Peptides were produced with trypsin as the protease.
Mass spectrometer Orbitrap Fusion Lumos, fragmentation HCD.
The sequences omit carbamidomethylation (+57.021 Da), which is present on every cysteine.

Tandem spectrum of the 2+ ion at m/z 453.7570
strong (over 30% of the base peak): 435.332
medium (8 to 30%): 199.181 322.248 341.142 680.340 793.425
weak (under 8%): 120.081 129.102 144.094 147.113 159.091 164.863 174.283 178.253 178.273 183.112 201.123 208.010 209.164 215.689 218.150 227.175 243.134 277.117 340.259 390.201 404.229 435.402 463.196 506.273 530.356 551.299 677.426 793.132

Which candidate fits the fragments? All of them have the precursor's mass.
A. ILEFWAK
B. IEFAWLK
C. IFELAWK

Answer: A

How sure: 99%
Peak identities: 147.113 (y1 +K) | 218.150 (y2 +A) | 404.229 (y3 +W) | 551.299 (y4 +F) | 680.340 (y5 +E) | 793.425 (y6 +L) | 227.175 (b2 +IL) | 129.102 (y1-H2O) | 201.123 (y2-NH3) | 209.164 (b2-H2O) | 199.181 (a2) | 390.201 (int(LEF)) | 463.196 (int(EFW)) | 120.081 (imm. F) | 159.091 (imm. W)